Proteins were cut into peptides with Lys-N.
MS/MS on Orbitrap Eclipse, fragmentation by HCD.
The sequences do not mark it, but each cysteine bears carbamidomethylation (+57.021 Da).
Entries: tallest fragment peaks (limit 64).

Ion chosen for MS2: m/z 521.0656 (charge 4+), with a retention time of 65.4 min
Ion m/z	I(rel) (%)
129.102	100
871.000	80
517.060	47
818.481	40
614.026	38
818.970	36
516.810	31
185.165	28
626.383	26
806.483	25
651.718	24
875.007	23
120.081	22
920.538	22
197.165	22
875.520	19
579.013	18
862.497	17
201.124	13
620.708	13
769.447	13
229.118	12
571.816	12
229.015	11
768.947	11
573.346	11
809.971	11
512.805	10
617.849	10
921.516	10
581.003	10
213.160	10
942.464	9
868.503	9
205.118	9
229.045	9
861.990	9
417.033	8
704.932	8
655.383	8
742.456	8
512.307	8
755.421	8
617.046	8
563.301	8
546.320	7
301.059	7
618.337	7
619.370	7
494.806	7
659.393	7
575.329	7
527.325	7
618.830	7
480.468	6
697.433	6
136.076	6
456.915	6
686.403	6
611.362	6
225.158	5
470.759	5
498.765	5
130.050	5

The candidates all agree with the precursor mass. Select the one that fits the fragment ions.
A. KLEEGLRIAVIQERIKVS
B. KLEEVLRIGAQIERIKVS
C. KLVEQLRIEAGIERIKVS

(C)
Matched b and y ion counts: 8 for A, 9 for B and 13 for C.

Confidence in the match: 99%
Marked peaks: 205.118: y2, 742.456: y13(2+), 806.483: y14(2+), 871.000: y15(2+), 581.003: y15(3+), 920.538: y16(2+), 614.026: y16(3+), 651.718: y17(3+), 619.370: b11(2+), 818.481: b14(2+), 875.007: b15(2+), 626.383: b16(3+), 659.393: b17(3+), 861.990: y15-18(2+), 862.497: y15-17(2+), 225.158: b2-17, 809.971: b14-17(2+), 516.810: precursor-17(4+), 517.060: precursor-17(4+) M+1